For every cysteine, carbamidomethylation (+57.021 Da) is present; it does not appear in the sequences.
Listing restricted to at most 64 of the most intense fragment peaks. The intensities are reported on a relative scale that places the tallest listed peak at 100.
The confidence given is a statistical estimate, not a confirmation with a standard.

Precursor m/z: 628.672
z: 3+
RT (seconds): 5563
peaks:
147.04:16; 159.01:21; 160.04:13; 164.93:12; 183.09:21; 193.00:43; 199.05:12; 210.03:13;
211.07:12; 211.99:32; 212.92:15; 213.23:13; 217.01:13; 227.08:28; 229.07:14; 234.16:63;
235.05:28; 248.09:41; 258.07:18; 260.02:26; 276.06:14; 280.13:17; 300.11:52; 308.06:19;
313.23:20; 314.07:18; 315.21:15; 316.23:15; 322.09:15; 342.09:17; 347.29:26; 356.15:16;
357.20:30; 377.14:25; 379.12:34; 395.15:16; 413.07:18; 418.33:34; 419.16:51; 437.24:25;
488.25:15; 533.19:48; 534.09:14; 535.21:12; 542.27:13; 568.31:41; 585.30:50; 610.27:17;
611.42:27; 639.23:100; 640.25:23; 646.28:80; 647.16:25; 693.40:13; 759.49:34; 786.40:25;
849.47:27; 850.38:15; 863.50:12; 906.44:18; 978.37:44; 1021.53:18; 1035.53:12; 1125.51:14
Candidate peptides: {"EPLPPLSEDFLLDALSK": 0.99}
PTMs: none
Formula: C87H138N18O28
Monoisotopic mass: 1882.9928 Da
Explained intensity: 35%
Measured neutral mass: 1882.994 Da
Residues whose order the peaks leave open: E1-P2, L3-P4, P5-E8
Ions assigned: 147.04 [y1], 199.05 [a2], 227.08 [b2], 234.16 [y2], 322.09 [b3-H2O], 347.29 [y3], 418.33 [y4], 419.16 [b4-H2O], 437.24 [b4], 533.19 [y5], 534.09 [y5 iso1], 646.28 [y6], 647.16 [y6 iso1], 759.49 [y7], 863.50 [b8], 906.44 [y8], 978.37 [b9], 1021.53 [y9], 1125.51 [b10]

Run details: Protease used: trypsin. Peptide fragmentation: HCD. Fragment m/z values are accurate only to about 0.5.